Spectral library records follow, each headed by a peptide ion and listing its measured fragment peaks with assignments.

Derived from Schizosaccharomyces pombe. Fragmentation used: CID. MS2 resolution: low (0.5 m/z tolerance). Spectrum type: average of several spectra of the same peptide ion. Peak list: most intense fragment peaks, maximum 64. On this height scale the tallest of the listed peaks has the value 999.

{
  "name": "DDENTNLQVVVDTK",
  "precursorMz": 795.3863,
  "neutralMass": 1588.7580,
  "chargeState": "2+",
  "data": [[363.30, 344, "y3"], [426.10, 98], [433.40, 118], [462.40, 400, "y4"], [561.40, 384, "y5"], [575.50, 103], [603.40, 160], [607.10, 111], [637.30, 163], [644.20, 97], [660.30, 236, "y6"], [671.50, 191], [691.20, 118], [700.50, 98], [713.70, 105], [740.30, 99], [742.80, 335], [749.30, 116], [755.10, 225], [759.70, 117], [760.30, 217], [761.40, 260], [762.40, 134], [763.80, 247], [768.90, 156], [769.40, 138], [770.30, 269], [771.60, 208], [772.30, 121], [773.40, 230], [774.60, 126], [777.10, 999], [778.20, 321], [781.70, 241], [783.10, 145], [785.00, 267], [786.20, 387, "parent-H2O^2"], [880.60, 100], [901.40, 212, "y8"], [913.20, 114], [951.30, 116], [952.40, 152], [968.50, 269], [969.20, 169], [995.10, 242], [1011.40, 98, "b9-H2O"], [1012.30, 251], [1015.60, 202, "y9"], [1026.50, 143], [1029.60, 158, "b9"], [1030.30, 131], [1058.60, 108], [1077.20, 104], [1093.40, 120], [1111.20, 291], [1113.40, 123], [1116.70, 97, "y10"], [1128.50, 250, "b10"], [1209.40, 147], [1210.70, 201], [1227.50, 380, "b11"], [1324.50, 107], [1342.60, 195, "b12"], [1343.40, 109, "b12 isotope"]]
}
How sure: 99%

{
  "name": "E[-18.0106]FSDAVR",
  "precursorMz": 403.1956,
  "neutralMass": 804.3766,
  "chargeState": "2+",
  "data": [[130.00, 12], [157.00, 11], [158.00, 13], [175.00, 565, "y1"], [203.10, 14], [231.10, 44, "a2"], [259.00, 63, "b2"], [274.10, 435, "y2"], [288.30, 20], [345.20, 267, "y3"], [346.20, 68], [368.30, 10], [370.50, 15], [371.40, 23], [376.50, 24], [442.30, 26, "y4-H2O"], [443.20, 80], [460.40, 161, "y4"], [461.20, 138], [469.10, 11], [480.50, 10], [482.00, 81], [486.10, 11], [487.50, 10], [496.30, 13], [504.30, 28], [511.20, 12], [514.20, 59, "b5-H2O"], [522.30, 14], [529.30, 58, "y5-H2O"], [532.10, 385, "b5"], [533.30, 18], [540.20, 11], [546.30, 56], [547.30, 96, "y5"], [555.30, 28], [567.30, 60], [585.20, 62], [595.30, 24], [603.20, 52, "a6"], [613.10, 172, "b6-H2O"], [631.10, 999, "b6"], [632.10, 15, "b6 isotope"]]
}
How sure: 99%

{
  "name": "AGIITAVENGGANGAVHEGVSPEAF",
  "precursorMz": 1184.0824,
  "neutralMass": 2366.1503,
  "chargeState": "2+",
  "data": [[463.30, 227, "y4"], [550.30, 420, "y5"], [551.20, 66, "y5 isotope"], [737.20, 71], [755.50, 72, "b8"], [835.50, 65, "y8"], [851.40, 63, "b9-H2O"], [869.70, 68, "b9"], [909.50, 78, "b10-NH3"], [926.30, 120, "b10"], [944.50, 65], [953.10, 71, "b21^2"], [972.40, 387, "y9"], [973.60, 96, "y9 isotope"], [1007.10, 138, "y21^2"], [1036.80, 78], [1037.50, 95, "b12-NH3"], [1048.60, 71], [1054.60, 141, "b12"], [1055.40, 61, "b12 isotope"], [1057.50, 195], [1063.90, 62], [1066.10, 169, "b23^2"], [1071.50, 159, "y10"], [1084.20, 94], [1092.80, 334], [1093.70, 134], [1101.80, 510, "b24^2"], [1142.70, 72, "y11"], [1148.50, 67, "y24^2"], [1151.70, 91, "b13-NH3"], [1166.00, 93], [1166.80, 279], [1168.50, 117, "b13"], [1169.80, 64], [1296.00, 98], [1313.50, 177, "y13"], [1314.50, 207], [1361.40, 72], [1378.40, 116], [1379.70, 74], [1395.80, 173, "b16"], [1396.80, 80, "b16 isotope"], [1441.80, 120, "y15"], [1442.60, 81], [1498.60, 138, "y16"], [1499.50, 129, "y16 isotope"], [1532.70, 74, "b17"], [1533.90, 75], [1612.60, 165, "y17"], [1613.70, 123, "y17 isotope"], [1661.70, 79, "b18"], [1724.80, 84, "y18-NH3"], [1741.70, 192, "y18"], [1742.90, 95], [1800.90, 131, "b20-NH3"], [1802.00, 100, "b20-NH3 isotope"], [1817.90, 999, "b20"], [1818.90, 772, "b20 isotope"], [1886.90, 144, "b21-H2O"], [1887.90, 190, "b21-NH3"], [1888.90, 136, "b21-NH3 isotope"], [1905.10, 540, "b21"], [1905.90, 396, "b21 isotope"]]
}
How sure: 99%